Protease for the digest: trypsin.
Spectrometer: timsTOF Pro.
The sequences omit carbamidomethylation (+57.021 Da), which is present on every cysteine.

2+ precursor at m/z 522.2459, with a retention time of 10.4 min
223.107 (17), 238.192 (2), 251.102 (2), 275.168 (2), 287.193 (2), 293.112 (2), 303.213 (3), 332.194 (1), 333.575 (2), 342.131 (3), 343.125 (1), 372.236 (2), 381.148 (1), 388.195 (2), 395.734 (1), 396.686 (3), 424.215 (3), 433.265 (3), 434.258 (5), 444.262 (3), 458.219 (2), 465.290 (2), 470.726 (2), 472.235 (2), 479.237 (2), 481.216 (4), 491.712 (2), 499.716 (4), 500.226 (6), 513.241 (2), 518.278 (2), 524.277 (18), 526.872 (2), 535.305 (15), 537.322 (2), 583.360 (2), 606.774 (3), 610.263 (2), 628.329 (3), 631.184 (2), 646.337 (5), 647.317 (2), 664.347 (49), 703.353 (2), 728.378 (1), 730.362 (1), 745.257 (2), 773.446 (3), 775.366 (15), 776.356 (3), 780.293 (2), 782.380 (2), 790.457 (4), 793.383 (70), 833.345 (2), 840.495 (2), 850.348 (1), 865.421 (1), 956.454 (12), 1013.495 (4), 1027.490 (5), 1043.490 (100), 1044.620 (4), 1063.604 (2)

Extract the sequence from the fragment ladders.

The precursor sits at m/z 522.2459 with charge 2+, so the neutral mass is 1042.477 Da.

y series, C-terminal residue first, counted from water plus a proton (19.018):
y2 303.213: +284.195 = perhaps K + R (order unknown)
y3 434.258: +131.045 = M
y4 535.305: +101.047 = T
y5 664.347: +129.042 = E
y6 793.383: +129.036 = E
y7 956.454: +163.071 = Y
Difference between MH+ and the last y ion: 87.03 = S

Partial sequence: SYEETM<284.195>.

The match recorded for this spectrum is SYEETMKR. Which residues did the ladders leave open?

284.195 = KR (calculated 284.196)
Its calculated mass is 1042.475 Da, and the precursor gives 1042.477.

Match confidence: 99%
What each peak is: 223.11: a2, 251.10: b2, 293.11: internal-YE, 303.21: y2, 388.20: y6-H2O^2, 434.26: y3, 513.24: p-H2O^2, 518.28: y4-NH3, 535.31: y4, 646.34: y5-H2O, 647.32: y5-NH3, 664.35: y5, 775.37: y6-H2O, 776.36: y6-NH3, 793.38: y6, 956.45: y7, 1043.49: p